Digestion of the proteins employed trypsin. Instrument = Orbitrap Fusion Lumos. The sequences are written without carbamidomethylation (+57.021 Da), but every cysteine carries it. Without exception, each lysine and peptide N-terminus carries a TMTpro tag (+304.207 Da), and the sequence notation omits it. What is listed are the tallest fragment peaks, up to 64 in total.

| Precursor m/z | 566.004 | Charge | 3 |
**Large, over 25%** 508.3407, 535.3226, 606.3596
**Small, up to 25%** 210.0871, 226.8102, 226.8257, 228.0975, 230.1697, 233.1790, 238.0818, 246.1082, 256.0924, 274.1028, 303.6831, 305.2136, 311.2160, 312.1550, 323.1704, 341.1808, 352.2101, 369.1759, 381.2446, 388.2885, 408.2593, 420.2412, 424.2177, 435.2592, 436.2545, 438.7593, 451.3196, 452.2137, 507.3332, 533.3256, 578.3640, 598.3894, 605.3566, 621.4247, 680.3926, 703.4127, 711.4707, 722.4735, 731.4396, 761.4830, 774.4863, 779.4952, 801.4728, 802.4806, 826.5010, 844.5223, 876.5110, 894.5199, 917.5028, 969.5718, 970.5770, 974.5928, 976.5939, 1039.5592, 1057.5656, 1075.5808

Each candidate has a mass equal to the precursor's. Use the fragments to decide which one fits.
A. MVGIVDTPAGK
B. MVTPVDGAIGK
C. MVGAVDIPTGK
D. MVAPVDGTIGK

The peptide is MVAPVDGTIGK (D).

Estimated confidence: 99%
Interpreted peaks: int(DGT-H2O) (256.0924), int(DGT) (274.1028), intact tag (305.2136), y3++ (311.2160), int(PVD) (312.1550), int(PVDG) (369.1759), y5-H2O++ (381.2446), a1 (408.2593), b1 (436.2545), y6-H2O++ (438.7593), y1 (451.3196), a2 (507.3332), y2 (508.3407), b2 (535.3226), a3 (578.3640), b3 (606.3596), y3 (621.4247), b4 (703.4127), y4 (722.4735), y5-H2O (761.4830), a5 (774.4863), y5 (779.4952), b5 (802.4806), y6-H2O (876.5110), y6 (894.5199), b6 (917.5028), b8-H2O (1057.5656), b8 (1075.5808)